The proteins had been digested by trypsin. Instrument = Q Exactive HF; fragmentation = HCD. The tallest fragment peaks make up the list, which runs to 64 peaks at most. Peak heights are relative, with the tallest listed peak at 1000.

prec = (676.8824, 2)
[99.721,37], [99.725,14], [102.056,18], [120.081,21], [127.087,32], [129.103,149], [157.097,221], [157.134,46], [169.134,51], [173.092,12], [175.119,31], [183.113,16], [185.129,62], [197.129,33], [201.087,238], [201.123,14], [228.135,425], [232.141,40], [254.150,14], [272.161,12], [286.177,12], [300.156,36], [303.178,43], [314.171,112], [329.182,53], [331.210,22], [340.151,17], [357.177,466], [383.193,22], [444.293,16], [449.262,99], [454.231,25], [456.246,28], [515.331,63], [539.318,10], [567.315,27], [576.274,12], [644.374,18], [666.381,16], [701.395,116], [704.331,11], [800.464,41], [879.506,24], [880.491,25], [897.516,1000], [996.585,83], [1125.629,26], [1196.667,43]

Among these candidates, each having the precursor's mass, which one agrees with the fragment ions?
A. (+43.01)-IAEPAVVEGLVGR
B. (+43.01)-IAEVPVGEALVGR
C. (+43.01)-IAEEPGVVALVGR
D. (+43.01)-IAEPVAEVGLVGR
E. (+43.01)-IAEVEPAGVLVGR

B fits best.

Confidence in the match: fairly confident, 85%
Peak annotations:
897.516 → y9
357.177 → b3
228.135 → b2
201.087 → internal AE
157.097 → b1
129.103 → a1
701.395 → y7
314.171 → internal EAL
449.262 → y9^2
996.585 → y10
515.331 → y5
185.129 → internal AL
329.182 → a3
169.134 → internal VP-28
157.134 → internal AL-28
1196.667 → y12
800.464 → y8
232.141 → y2
300.156 → internal AEV
197.129 → internal VP
175.119 → y1
456.246 → b4
567.315 → internal PVGEAL
1125.629 → y11
880.491 → y9-17
454.231 → internal PVGEA
879.506 → y9-18
383.193 → internal PVGE
331.210 → y3
644.374 → y6
102.056 → immonium E
444.293 → y4
254.150 → internal PVG
173.092 → internal AE-28